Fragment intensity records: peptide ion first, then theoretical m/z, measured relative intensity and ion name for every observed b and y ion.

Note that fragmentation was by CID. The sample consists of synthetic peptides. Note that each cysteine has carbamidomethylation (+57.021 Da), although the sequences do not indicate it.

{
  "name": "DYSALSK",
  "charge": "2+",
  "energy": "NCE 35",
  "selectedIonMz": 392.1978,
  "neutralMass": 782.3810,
  "peak_list": [[147.113, 1, "y_1"], [234.145, 5, "y_2"], [279.098, 40, "b_2"], [334.684, 2, "y_6^2"], [347.229, 3, "y_3"], [366.130, 3, "b_3"], [418.266, 8, "y_4"], [437.167, 1, "b_4"], [505.298, 100, "y_5"], [550.251, 3, "b_5"], [637.283, 1, "b_6"], [668.361, 1, "y_6"]]
}

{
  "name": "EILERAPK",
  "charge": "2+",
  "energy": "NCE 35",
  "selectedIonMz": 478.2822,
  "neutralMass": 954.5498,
  "peak_list": [[147.113, 1, "y_1"], [236.156, 2, "y_4^2"], [243.134, 25, "b_2"], [244.166, 21, "y_2"], [300.677, 1, "y_5^2"], [315.203, 6, "y_3"], [321.184, 1, "b_5^2"], [356.218, 4, "b_3"], [357.219, 36, "y_6^2"], [405.229, 2, "b_7^2"], [413.761, 36, "y_7^2"], [471.304, 46, "y_4"], [485.261, 2, "b_4"], [600.346, 35, "y_5"], [641.362, 7, "b_5"], [712.399, 28, "b_6"], [713.430, 100, "y_6"], [809.452, 10, "b_7"], [826.515, 1, "y_7"]]
}

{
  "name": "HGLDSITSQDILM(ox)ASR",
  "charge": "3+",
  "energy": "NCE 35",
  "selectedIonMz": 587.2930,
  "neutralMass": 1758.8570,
  "peak_list": [[167.098, 1, "y_3^2"], [175.119, 8, "y_1"], [195.088, 1, "b_2"], [212.103, 2, "b_4^2"], [262.151, 34, "y_2"], [297.157, 9, "y_5^2"], [308.172, 1, "b_3"], [312.161, 2, "b_6^2"], [333.188, 39, "y_3"], [353.699, 15, "y_6^2"], [362.685, 21, "b_7^2"], [406.201, 4, "b_8^2"], [411.213, 6, "y_7^2"], [423.199, 7, "b_4"], [470.230, 11, "b_9^2"], [475.242, 10, "y_8^2"], [480.223, 69, "y_4"], [510.231, 16, "b_5"], [518.758, 24, "y_9^2"], [527.744, 58, "b_10^2"], [569.282, 57, "y_10^2"], [593.308, 46, "y_5"], [623.315, 42, "b_6"], [640.828, 54, "b_12^2"], [669.340, 1, "y_12^2"], [706.392, 37, "y_6"], [714.345, 58, "b_13^2"], [724.362, 32, "b_7"], [726.854, 2, "y_13^2"], [749.864, 100, "b_14^2"], [783.396, 1, "y_14^2"], [793.380, 85, "b_15^2"], [811.394, 11, "b_8"], [821.419, 48, "y_7"], [939.453, 10, "b_9"], [949.477, 8, "y_8"], [1036.509, 6, "y_9"], [1054.480, 40, "b_10"], [1137.557, 1, "y_10"], [1167.564, 13, "b_11"], [1280.648, 3, "b_12"]]
}

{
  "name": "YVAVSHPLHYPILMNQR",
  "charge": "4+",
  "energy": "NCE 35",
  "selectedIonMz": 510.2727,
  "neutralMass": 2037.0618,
  "peak_list": [[175.119, 4, "y_1"], [209.114, 2, "y_3^2"], [263.139, 92, "b_2"], [274.634, 9, "y_4^2"], [303.178, 2, "y_2"], [329.171, 6, "b_6^2"], [331.176, 17, "y_5^2"], [334.176, 10, "b_3"], [335.515, 2, "b_9^3"], [387.718, 2, "y_6^2"], [391.206, 2, "y_9^3"], [417.220, 37, "y_3"], [422.221, 12, "b_11^3"], [428.901, 9, "y_10^3"], [433.245, 5, "b_4"], [434.240, 3, "b_8^2"], [436.245, 75, "y_7^2"], [459.915, 100, "b_12^3"], [461.252, 19, "y_11^3"], [497.610, 56, "b_13^3"], [502.769, 32, "b_9^2"], [517.776, 16, "y_8^2"], [535.949, 27, "y_13^3"], [541.290, 2, "b_14^3"], [548.261, 56, "y_4"], [568.972, 20, "y_14^3"], [579.304, 3, "b_15^3"], [584.301, 48, "b_10^2"], [625.673, 75, "y_16^3"], [632.827, 10, "b_11^2"], [657.336, 8, "b_6"], [661.345, 71, "y_5"], [689.369, 79, "b_12^2"], [691.374, 39, "y_11^2"], [745.911, 57, "b_13^2"], [759.904, 4, "y_12^2"], [774.429, 5, "y_6"], [803.420, 9, "y_13^2"], [811.432, 1, "b_14^2"], [852.954, 1, "y_14^2"], [867.472, 1, "b_8"], [871.482, 18, "y_7"], [888.472, 2, "y_15^2"], [1004.531, 1, "b_9"], [1034.545, 1, "y_8"], [1167.595, 1, "b_10"], [1284.688, 1, "y_10"]]
}

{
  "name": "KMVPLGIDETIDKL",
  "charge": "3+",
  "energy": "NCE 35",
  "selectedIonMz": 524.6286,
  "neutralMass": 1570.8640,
  "peak_list": [[180.109, 1, "b_3^2"], [188.116, 1, "y_3^2"], [260.143, 1, "b_2"], [260.197, 1, "y_2"], [285.178, 1, "b_5^2"], [295.181, 1, "y_5^2"], [313.688, 1, "b_6^2"], [359.211, 4, "b_3"], [370.230, 3, "b_7^2"], [375.224, 2, "y_3"], [417.216, 2, "y_7^2"], [427.744, 1, "b_8^2"], [456.264, 1, "b_4"], [473.758, 1, "y_8^2"], [488.308, 3, "y_4"], [492.265, 3, "b_9^2"], [502.269, 1, "y_9^2"], [542.789, 4, "b_10^2"], [558.811, 1, "y_10^2"], [569.348, 1, "b_5"], [589.356, 2, "y_5"], [599.331, 2, "b_11^2"], [607.337, 4, "y_11^2"], [626.369, 5, "b_6"], [656.844, 5, "b_12^2"], [656.872, 5, "y_12^2"], [718.398, 1, "y_6"], [720.892, 100, "b_13^2"], [722.392, 13, "y_13^2"], [739.453, 3, "b_7"], [833.425, 3, "y_7"], [854.480, 1, "b_8"], [946.509, 1, "y_8"], [983.523, 1, "b_9"], [1003.531, 1, "y_9"], [1084.571, 1, "b_10"], [1197.655, 1, "b_11"], [1312.682, 1, "b_12"], [1312.736, 1, "y_12"]]
}

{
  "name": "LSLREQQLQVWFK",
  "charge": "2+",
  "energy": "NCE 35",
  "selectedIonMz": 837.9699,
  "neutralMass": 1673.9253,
  "peak_list": [[294.181, 8, "y_2"], [314.207, 1, "b_3"], [364.208, 1, "b_6^2"], [428.238, 2, "b_7^2"], [470.309, 5, "b_4"], [480.261, 26, "y_3"], [484.780, 5, "b_8^2"], [548.809, 10, "b_9^2"], [579.329, 15, "y_4"], [598.343, 8, "b_10^2"], [599.351, 4, "b_5"], [603.319, 1, "y_9^2"], [681.370, 6, "y_10^2"], [691.383, 22, "b_11^2"], [707.388, 19, "y_5"], [727.410, 5, "b_6"], [764.917, 23, "b_12^2"], [781.428, 16, "y_12^2"], [820.472, 100, "y_6"], [855.468, 10, "b_7"], [948.530, 3, "y_7"], [968.552, 18, "b_8"], [1076.589, 5, "y_8"], [1096.611, 21, "b_9"], [1195.679, 55, "b_10"], [1205.631, 1, "y_9"], [1381.759, 27, "b_11"], [1528.827, 8, "b_12"]]
}

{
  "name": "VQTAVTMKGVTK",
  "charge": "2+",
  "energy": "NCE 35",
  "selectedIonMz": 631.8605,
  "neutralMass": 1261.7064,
  "peak_list": [[228.134, 20, "b_2"], [248.160, 7, "y_2"], [329.182, 14, "b_3"], [332.197, 1, "y_6^2"], [347.229, 4, "y_3"], [400.219, 8, "b_4"], [404.250, 14, "y_4"], [430.239, 1, "b_8^2"], [432.255, 5, "y_8^2"], [467.773, 5, "y_9^2"], [499.287, 8, "b_5"], [508.284, 1, "b_10^2"], [518.297, 53, "y_10^2"], [532.345, 14, "y_5"], [582.326, 26, "y_11^2"], [600.335, 12, "b_6"], [663.386, 13, "y_6"], [731.376, 4, "b_7"], [764.433, 58, "y_7"], [859.471, 5, "b_8"], [863.502, 44, "y_8"], [916.492, 5, "b_9"], [934.539, 42, "y_9"], [1015.560, 15, "b_10"], [1035.587, 100, "y_10"], [1116.608, 11, "b_11"], [1163.645, 1, "y_11"]]
}

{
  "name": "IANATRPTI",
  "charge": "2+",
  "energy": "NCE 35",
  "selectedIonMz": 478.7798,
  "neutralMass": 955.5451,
  "peak_list": [[185.128, 29, "b_2"], [233.150, 4, "y_2"], [294.179, 1, "y_5^2"], [299.171, 19, "b_3"], [314.182, 1, "b_6^2"], [329.698, 1, "y_6^2"], [330.202, 38, "y_3"], [362.709, 2, "b_7^2"], [370.208, 28, "b_4"], [386.719, 37, "y_7^2"], [413.233, 28, "b_8^2"], [422.238, 7, "y_8^2"], [471.256, 15, "b_5"], [486.303, 20, "y_4"], [587.351, 75, "y_5"], [627.357, 43, "b_6"], [658.388, 29, "y_6"], [724.410, 3, "b_7"], [772.431, 100, "y_7"], [825.458, 8, "b_8"], [843.468, 13, "y_8"]]
}

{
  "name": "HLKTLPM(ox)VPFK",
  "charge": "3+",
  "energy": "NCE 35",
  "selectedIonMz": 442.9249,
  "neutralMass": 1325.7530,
  "peak_list": [[147.113, 7, "y_1"], [190.126, 1, "b_3^2"], [196.121, 1, "y_3^2"], [240.650, 1, "b_4^2"], [251.150, 13, "b_2"], [294.181, 2, "y_2"], [297.192, 17, "b_5^2"], [319.173, 1, "y_5^2"], [345.719, 2, "b_6^2"], [367.699, 100, "y_6^2"], [379.245, 5, "b_3"], [391.234, 14, "y_3"], [419.236, 8, "b_7^2"], [424.241, 8, "y_7^2"], [468.770, 18, "b_8^2"], [480.293, 2, "b_4"], [490.302, 11, "y_4"], [517.297, 8, "b_9^2"], [538.812, 15, "y_9^2"], [590.831, 26, "b_10^2"], [593.377, 39, "b_5"], [595.354, 20, "y_10^2"], [637.338, 7, "y_5"], [690.430, 1, "b_6"], [734.391, 31, "y_6"], [837.465, 6, "b_7"], [847.475, 1, "y_7"], [936.534, 5, "b_8"], [948.522, 5, "y_8"]]
}

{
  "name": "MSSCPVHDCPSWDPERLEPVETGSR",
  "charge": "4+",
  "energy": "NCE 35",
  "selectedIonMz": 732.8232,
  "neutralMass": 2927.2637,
  "peak_list": [[219.080, 1, "b_2"], [262.151, 1, "y_2"], [275.135, 1, "y_5^2"], [306.112, 1, "b_3"], [319.172, 1, "y_3"], [373.196, 5, "y_7^2"], [381.875, 1, "y_10^3"], [400.165, 1, "b_7^2"], [420.220, 5, "y_4"], [424.890, 1, "y_11^3"], [457.241, 1, "y_12^3"], [466.142, 1, "b_4"], [494.259, 2, "y_9^2"], [537.694, 3, "b_9^2"], [549.263, 4, "y_5"], [557.609, 1, "y_14^3"], [572.309, 1, "y_10^2"], [586.220, 1, "b_10^2"], [618.971, 10, "y_16^3"], [629.736, 4, "b_11^2"], [636.831, 3, "y_11^2"], [648.331, 2, "y_6"], [662.264, 3, "b_6"], [672.314, 3, "y_17^3"], [685.357, 45, "y_12^2"], [685.622, 45, "b_17^3"], [710.657, 3, "y_18^3"], [722.776, 5, "b_12^2"], [728.636, 1, "b_18^3"], [742.871, 5, "y_13^2"], [745.384, 8, "y_7"], [756.343, 2, "y_19^3"], [780.289, 15, "b_13^2"], [789.366, 1, "y_20^3"], [794.010, 1, "b_20^3"], [821.717, 32, "y_21^3"], [828.816, 1, "b_14^2"], [835.910, 17, "y_14^2"], [837.024, 2, "b_21^3"], [870.707, 1, "b_22^3"], [874.427, 1, "y_8"], [875.060, 18, "y_22^3"], [879.426, 5, "y_15^2"], [889.714, 1, "b_23^3"], [893.337, 1, "b_15^2"], [904.071, 100, "y_23^3"], [914.349, 1, "b_8"], [918.725, 1, "b_24^3"], [927.953, 16, "y_16^2"], [933.082, 84, "y_24^3"], [971.387, 1, "b_16^2"], [987.511, 1, "y_9"], [1007.968, 1, "y_17^2"], [1027.929, 1, "b_17^2"], [1065.481, 1, "y_18^2"], [1074.380, 4, "b_9"], [1092.451, 10, "b_18^2"], [1134.011, 1, "y_19^2"], [1171.433, 1, "b_10"], [1190.511, 1, "b_20^2"], [1232.072, 1, "y_21^2"], [1258.465, 1, "b_11"], [1312.087, 1, "y_22^2"], [1334.067, 1, "b_23^2"], [1355.603, 1, "y_23^2"], [1559.571, 1, "b_13"]]
}

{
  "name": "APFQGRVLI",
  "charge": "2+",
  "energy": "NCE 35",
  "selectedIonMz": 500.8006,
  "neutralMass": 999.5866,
  "peak_list": [[169.097, 7, "b_2"], [245.186, 13, "y_2"], [279.192, 1, "y_5^2"], [316.166, 7, "b_3"], [329.177, 3, "b_6^2"], [343.221, 6, "y_6^2"], [344.254, 1, "y_3"], [378.711, 14, "b_7^2"], [416.756, 29, "y_7^2"], [435.253, 59, "b_8^2"], [444.224, 16, "b_4"], [465.282, 100, "y_8^2"], [500.355, 1, "y_4"], [501.246, 1, "b_5"], [557.377, 48, "y_5"], [657.347, 5, "b_6"], [685.436, 30, "y_6"], [756.415, 18, "b_7"], [832.504, 33, "y_7"], [869.499, 9, "b_8"], [929.557, 1, "y_8"]]
}

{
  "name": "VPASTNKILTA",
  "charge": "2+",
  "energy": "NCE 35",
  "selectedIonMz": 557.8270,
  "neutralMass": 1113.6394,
  "peak_list": [[191.103, 13, "y_2"], [197.128, 5, "b_2"], [268.166, 4, "b_3"], [273.186, 1, "y_5^2"], [304.187, 3, "y_3"], [330.208, 2, "y_6^2"], [349.695, 1, "b_7^2"], [355.198, 4, "b_4"], [406.237, 4, "b_8^2"], [417.271, 1, "y_4"], [424.248, 3, "y_8^2"], [456.245, 9, "b_5"], [462.779, 12, "b_9^2"], [508.293, 100, "y_10^2"], [513.303, 29, "b_10^2"], [545.366, 2, "y_5"], [570.288, 4, "b_6"], [659.409, 6, "y_6"], [698.383, 6, "b_7"], [760.456, 9, "y_7"], [811.467, 19, "b_8"], [847.488, 13, "y_8"], [918.525, 20, "y_9"], [924.551, 48, "b_9"], [1015.578, 3, "y_10"], [1025.599, 1, "b_10"]]
}

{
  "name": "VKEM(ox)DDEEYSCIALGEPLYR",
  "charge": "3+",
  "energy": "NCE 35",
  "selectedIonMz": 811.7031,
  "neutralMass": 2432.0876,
  "peak_list": [[228.171, 1, "b_2"], [274.663, 1, "y_4^2"], [310.141, 1, "b_5^2"], [338.182, 2, "y_2"], [339.184, 1, "y_5^2"], [357.213, 1, "b_3"], [424.237, 1, "y_7^2"], [432.176, 1, "b_7^2"], [451.266, 1, "y_3"], [459.756, 1, "y_8^2"], [504.249, 1, "b_4"], [516.298, 1, "y_9^2"], [548.319, 44, "y_4"], [578.229, 2, "b_9^2"], [596.313, 3, "y_10^2"], [619.276, 1, "b_5"], [621.745, 1, "b_10^2"], [639.829, 1, "y_11^2"], [677.362, 29, "y_5"], [701.760, 3, "b_11^2"], [721.361, 2, "y_12^2"], [734.303, 100, "b_6"], [734.383, 100, "y_6"], [758.303, 12, "b_12^2"], [793.821, 34, "b_13^2"], [847.467, 27, "y_7"], [850.363, 55, "b_14^2"], [850.403, 55, "y_14^2"], [863.345, 2, "b_7"], [878.874, 26, "b_15^2"], [918.504, 20, "y_8"], [943.395, 47, "b_16^2"], [991.922, 1, "b_17^2"], [992.388, 2, "b_8"], [1031.588, 4, "y_9"], [1048.464, 6, "b_18^2"], [1103.469, 1, "y_18^2"], [1155.451, 2, "b_9"], [1191.619, 1, "y_10"], [1242.483, 1, "b_10"], [1278.651, 1, "y_11"], [1402.514, 1, "b_11"], [1515.598, 1, "b_12"], [1586.635, 1, "b_13"]]
}

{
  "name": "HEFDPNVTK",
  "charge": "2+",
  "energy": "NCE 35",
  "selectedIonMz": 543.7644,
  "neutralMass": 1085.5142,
  "peak_list": [[231.140, 1, "y_4^2"], [248.160, 6, "y_2"], [265.106, 1, "b_4^2"], [267.109, 20, "b_2"], [337.179, 1, "y_6^2"], [347.229, 2, "y_3"], [370.654, 1, "b_6^2"], [410.714, 1, "y_7^2"], [414.177, 4, "b_3"], [420.188, 2, "b_7^2"], [461.272, 2, "y_4"], [470.712, 6, "b_8^2"], [475.235, 1, "y_8^2"], [529.204, 85, "b_4"], [558.325, 100, "y_5"], [626.257, 1, "b_5"], [673.352, 5, "y_6"], [740.300, 6, "b_6"], [820.420, 39, "y_7"], [839.368, 12, "b_7"], [940.416, 6, "b_8"], [949.463, 18, "y_8"]]
}